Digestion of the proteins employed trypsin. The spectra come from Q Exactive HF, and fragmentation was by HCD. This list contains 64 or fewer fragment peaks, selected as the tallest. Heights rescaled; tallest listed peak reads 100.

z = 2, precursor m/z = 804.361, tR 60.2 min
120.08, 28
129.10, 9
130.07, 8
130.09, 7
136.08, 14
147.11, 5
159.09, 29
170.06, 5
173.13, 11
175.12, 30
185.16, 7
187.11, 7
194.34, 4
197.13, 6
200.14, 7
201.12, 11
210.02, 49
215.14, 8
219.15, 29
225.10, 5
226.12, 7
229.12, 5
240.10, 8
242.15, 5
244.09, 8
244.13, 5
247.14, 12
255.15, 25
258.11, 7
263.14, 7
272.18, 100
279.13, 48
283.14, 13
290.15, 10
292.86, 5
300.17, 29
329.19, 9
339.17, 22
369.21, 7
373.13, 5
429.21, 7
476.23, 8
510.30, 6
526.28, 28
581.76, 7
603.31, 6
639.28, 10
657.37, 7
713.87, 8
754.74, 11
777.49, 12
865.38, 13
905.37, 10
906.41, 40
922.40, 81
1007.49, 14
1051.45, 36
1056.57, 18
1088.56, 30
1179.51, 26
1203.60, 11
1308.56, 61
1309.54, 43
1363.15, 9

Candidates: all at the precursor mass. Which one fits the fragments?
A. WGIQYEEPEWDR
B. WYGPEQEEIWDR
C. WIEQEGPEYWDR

WIEQEGPEYWDR, listed as C. Matched fragment ions of the b and y series: 4 for A, 3 for B and 11 for C.

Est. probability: 99%
Fragment annotation: 136.08 immonium Y, 159.09 immonium W, 175.12 y1, 240.10 internal EQ-H2O, 258.11 internal EQ, 272.18 a2, 290.15 y2, 300.17 b2, 429.21 b3, 476.23 y3, 639.28 y4, 865.38 y6, 905.37 y7-NH3, 922.40 y7, 1051.45 y8, 1179.51 y9, 1308.56 y10